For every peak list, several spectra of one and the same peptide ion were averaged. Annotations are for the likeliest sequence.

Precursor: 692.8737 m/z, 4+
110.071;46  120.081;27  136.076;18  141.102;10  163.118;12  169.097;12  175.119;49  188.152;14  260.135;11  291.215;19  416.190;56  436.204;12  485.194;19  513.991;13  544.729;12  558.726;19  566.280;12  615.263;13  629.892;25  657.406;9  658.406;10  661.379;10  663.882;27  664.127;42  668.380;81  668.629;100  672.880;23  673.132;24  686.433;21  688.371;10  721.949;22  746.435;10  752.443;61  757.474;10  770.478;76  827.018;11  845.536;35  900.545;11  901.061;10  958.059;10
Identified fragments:
- y1 +R, 175.119
- y7, 845.536
- y11 2+, 629.892
- y12 2+ +L, 686.433
- y13 2+ +A, 721.949
- y14 2+ +P, 770.478
- y14 3+, 513.991
- y15 2+ +L, 827.018
- y16 2+ +F, 900.545
- y17 2+ +D, 958.059
- y20 3+ +PSR, 752.443
- b1 +[iTRAQ4plex]-D, 260.135
- b7 2+, 485.194
- b8 2+ +F, 558.726
- b9 2+ +L, 615.263
- b3-H3PO4, 416.190
- b7-H3PO4 2+, 436.204
- b9-H3PO4 2+, 566.280
- p-H3PO4 4+, 668.380
- p-H2O 4+, 688.371
- int. PA-CO, 141.102
- int. PA, 169.097
- imm(H), 110.071
- imm(F), 120.081
- p-H3PO4 4+ iso1, 668.629
- y16 2+ iso1, 901.061
Peptide call: [iTRAQ4plex]-DSS[Phospho]PSRDFLPALGSLRPPIIIHR
Chance of being right: 70%
Close rivals: [iTRAQ4plex]-DS[Phospho]SPSRDFLPALGSLRPPIIIHR (prob. 25%)
The site of the modification is ambiguous.
Protein match: Microtubule-associated serine/threonine-protein kinase 2 (Mast2, Q60592)
Position in protein: 1025-1047

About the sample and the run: Source organism: Mus musculus. Dissociation method: HCD.